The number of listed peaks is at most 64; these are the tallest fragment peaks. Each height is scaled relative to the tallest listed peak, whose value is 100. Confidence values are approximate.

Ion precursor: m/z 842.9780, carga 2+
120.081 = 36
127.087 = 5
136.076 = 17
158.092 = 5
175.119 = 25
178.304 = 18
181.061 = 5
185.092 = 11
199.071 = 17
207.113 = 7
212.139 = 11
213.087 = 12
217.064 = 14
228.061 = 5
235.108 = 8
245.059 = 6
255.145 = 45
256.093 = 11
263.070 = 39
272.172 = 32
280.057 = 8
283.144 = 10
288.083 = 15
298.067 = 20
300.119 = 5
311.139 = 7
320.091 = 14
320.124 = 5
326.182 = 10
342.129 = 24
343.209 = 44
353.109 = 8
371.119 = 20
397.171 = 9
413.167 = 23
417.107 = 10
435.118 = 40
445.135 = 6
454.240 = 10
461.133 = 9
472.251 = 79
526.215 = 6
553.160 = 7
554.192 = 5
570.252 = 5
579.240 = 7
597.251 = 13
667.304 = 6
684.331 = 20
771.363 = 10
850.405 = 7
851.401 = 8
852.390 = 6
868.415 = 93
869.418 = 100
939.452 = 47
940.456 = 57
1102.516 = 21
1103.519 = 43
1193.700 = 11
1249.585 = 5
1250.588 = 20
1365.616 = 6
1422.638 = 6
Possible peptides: unidentified

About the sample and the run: Organism of origin: Scylla paramamosain. The proteins underwent trypsin digestion. Mass spectrometer Orbitrap Fusion Lumos, fragmentation HCD.